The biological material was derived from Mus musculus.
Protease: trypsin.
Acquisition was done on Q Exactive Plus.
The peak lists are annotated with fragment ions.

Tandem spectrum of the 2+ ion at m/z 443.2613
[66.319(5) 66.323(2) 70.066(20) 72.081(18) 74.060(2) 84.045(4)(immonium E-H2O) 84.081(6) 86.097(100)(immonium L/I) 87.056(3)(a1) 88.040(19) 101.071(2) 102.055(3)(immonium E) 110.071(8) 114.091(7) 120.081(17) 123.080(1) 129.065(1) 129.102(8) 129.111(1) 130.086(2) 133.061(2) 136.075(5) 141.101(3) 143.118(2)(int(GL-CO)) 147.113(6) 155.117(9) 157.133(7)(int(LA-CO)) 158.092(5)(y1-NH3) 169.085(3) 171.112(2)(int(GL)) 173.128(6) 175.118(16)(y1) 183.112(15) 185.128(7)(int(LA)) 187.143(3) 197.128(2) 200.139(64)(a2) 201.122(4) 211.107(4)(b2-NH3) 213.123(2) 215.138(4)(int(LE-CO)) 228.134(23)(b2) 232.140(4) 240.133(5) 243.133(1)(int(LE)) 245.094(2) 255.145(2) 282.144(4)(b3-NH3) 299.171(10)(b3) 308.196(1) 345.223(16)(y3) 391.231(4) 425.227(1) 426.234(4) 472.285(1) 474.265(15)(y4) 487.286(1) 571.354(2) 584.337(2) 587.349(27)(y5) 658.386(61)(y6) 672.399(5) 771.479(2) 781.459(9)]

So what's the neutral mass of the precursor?
Mass (neutral) 884.508 Da, computed as (m/z − 1.00728) × 2.

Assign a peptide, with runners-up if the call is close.
#1 NLALEGLR | 99%